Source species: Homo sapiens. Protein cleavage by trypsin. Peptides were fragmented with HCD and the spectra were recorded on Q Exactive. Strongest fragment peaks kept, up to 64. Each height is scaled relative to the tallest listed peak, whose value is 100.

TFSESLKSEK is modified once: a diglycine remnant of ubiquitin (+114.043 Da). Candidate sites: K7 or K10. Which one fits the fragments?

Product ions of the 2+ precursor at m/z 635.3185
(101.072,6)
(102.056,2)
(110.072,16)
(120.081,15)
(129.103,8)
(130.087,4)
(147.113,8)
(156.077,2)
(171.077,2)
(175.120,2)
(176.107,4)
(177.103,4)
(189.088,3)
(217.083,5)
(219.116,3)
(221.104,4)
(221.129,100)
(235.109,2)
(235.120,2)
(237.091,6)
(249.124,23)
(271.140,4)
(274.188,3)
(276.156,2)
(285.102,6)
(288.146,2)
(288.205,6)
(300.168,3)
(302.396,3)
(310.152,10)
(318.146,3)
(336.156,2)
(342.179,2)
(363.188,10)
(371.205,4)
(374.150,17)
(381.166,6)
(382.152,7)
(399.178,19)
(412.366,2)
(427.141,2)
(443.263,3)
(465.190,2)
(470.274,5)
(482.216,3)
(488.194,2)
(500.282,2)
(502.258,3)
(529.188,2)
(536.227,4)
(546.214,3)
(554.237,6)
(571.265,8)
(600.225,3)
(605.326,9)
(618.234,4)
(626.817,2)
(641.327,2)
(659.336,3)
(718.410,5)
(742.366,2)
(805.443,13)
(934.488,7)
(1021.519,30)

Site = K7; peptide = TFSESLK[GG]SEK. Modification at K7 explains y1 at 147.113, y2 at 276.156 and y3 at 363.188; modification at K10 does not.

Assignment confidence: 0.99
Annotated peaks:
- 102.06: imm. E
- 120.08: imm. F
- 129.10: y1-H2O
- 130.09: y1-NH3
- 147.11: y1
- 189.09: int SE-CO
- 217.08: int SE
- 221.13: a2
- 235.11: int FS
- 249.12: b2
- 276.16: y2
- 318.15: b3-H2O
- 336.16: b3
- 363.19: y3
- 443.26: int SLK[GG]
- 502.26: y8-H2O++
- 605.33: y4
- 718.41: y5
- 805.44: y6
- 934.49: y7
- 1021.52: y8